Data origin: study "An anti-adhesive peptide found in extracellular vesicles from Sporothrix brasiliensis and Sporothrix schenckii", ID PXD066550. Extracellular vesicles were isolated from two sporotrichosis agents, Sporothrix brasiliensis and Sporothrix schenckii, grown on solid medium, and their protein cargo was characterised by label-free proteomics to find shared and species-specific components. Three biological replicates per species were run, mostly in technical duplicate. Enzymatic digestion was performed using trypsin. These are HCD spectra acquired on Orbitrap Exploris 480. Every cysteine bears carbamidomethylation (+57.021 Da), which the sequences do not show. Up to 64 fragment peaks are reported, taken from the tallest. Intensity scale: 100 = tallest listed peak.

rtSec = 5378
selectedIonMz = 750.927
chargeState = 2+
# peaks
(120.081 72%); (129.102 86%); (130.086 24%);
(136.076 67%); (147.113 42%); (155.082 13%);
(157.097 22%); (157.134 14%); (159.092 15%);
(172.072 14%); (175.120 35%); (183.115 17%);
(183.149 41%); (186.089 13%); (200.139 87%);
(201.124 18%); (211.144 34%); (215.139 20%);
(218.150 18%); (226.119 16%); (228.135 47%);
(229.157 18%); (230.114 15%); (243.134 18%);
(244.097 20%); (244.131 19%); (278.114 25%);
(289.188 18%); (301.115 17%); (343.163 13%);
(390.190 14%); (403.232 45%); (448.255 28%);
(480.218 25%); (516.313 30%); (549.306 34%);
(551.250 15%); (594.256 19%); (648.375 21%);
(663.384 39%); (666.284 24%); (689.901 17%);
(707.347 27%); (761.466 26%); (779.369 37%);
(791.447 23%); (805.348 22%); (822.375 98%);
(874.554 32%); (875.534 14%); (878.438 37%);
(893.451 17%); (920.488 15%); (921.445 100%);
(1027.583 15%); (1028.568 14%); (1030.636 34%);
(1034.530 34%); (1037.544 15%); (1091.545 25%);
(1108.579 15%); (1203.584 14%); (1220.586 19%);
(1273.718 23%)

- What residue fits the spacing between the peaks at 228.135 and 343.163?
  The spacing of 115.028 matches aspartate (D), whose residue mass is 115.027.

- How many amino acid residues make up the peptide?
  Residue count: 14.

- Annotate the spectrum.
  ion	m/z
a2+	200.14
y1-H2O+	129.10
Imm-F	120.08
b2+	228.14
y1+	147.11
y5+	549.31
y10+	1030.64
y8+	874.55
y4+	448.26
y7+	761.47
y1-NH3+	130.09
y12+	1273.72
y6+	648.38
DQG internal	301.12
b3+	343.16

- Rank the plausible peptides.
  1) NLDQGVLLVTGPFK 0.99

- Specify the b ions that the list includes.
  b2 and b3.

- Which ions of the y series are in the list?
  y1, y4, y5, y6, y7, y8, y10 and y12.

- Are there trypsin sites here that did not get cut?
  Zero.